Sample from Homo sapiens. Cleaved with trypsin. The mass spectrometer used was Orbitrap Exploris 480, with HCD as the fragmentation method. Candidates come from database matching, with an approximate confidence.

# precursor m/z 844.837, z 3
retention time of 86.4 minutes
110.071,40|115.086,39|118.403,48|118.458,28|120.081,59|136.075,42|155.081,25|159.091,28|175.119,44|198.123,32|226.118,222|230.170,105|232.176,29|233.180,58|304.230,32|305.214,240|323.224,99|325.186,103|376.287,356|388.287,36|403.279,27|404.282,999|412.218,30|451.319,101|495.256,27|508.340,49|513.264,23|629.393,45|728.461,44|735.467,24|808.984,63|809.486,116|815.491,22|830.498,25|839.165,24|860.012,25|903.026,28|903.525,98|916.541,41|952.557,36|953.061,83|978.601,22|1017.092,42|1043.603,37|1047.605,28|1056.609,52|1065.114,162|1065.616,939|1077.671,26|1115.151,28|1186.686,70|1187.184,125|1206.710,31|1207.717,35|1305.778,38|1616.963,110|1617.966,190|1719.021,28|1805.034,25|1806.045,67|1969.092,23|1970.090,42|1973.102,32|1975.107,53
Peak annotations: {"whole tag": 305.214, "int. PQV": 325.186, "a1": 376.287, "b1": 404.282, "int. PQVS": 412.218, "y1": 451.319, "y2": 508.340, "int. PQVST": 513.264, "b3": 629.393, "b4": 728.461, "y4": 735.467, "y12++": 808.984, "y12++ iso1": 809.486, "b5": 815.491, "p-NH3+++": 839.165, "y14++": 903.026, "b6": 916.541, "y15++": 952.557, "y6": 978.601, "y17-NH3++": 1056.609, "y17++": 1065.114, "y7": 1077.671, "y8": 1206.710, "y8 iso1": 1207.717, "y9": 1305.778, "y12": 1616.963, "y12 iso1": 1617.966, "y14": 1805.034}
Possible identities: {"[TMTpro]-VPQVSTPTLVEVSRNLGK[TMTpro]": "firm"}
Mods: a TMTpro tag on the N-terminus and a TMTpro tag on K18
Share of listed intensity explained: 52%
Protein match: Albumin (ALB, P02768)
Precursor neutral mass: 2531.489 Da
Order taken from the database: P2-Q3, P7-L9, S13-R14, N15-L16